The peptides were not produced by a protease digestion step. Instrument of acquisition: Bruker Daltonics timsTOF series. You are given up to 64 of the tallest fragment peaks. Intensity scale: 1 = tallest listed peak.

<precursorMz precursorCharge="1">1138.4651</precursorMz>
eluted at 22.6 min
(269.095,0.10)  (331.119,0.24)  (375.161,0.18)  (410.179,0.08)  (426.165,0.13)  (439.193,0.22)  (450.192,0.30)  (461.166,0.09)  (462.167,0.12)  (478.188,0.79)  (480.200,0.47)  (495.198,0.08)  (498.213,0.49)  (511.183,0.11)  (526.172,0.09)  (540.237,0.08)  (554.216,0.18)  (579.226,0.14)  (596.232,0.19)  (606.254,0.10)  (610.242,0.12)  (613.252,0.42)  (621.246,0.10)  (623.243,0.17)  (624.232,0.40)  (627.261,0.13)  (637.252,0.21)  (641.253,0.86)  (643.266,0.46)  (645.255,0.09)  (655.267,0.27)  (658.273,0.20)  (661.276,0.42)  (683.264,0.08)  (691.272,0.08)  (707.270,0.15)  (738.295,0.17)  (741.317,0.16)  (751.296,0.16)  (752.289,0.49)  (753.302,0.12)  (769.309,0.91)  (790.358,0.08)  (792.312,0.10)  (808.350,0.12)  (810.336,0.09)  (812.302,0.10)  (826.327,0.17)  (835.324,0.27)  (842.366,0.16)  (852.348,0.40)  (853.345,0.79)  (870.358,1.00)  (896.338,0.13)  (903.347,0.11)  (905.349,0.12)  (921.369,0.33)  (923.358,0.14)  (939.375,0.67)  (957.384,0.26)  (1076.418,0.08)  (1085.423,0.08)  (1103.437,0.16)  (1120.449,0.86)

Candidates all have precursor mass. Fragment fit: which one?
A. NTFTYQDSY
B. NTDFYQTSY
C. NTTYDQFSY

The answer is B. b and y ions with a match: 4 for A, 10 for B and 4 for C.

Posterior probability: 99%
Fragment annotation:
b7	870.358
b6	769.309
b5	641.253
prec-H2O	1120.449
b7-NH3	853.345
b4	478.188
b8-H2O	939.375
b6-NH3	752.289
y4	498.213
y4-H2O	480.200
y5-H2O	643.266
y5	661.276
a5	613.252
b7-H2O	852.348
b5-NH3	624.232
a4	450.192
b8	957.384
b3	331.119
internal FYQ	439.193
internal DFYQ	554.216
b5-H2O	623.243
a6	741.317
a7	842.366
b6-H2O	751.296
y7	923.358
internal DFY	426.165
y6	808.350
y7-H2O	905.349
b6-NH3 M+1	753.302
b4-NH3	461.166
internal FYQT	540.237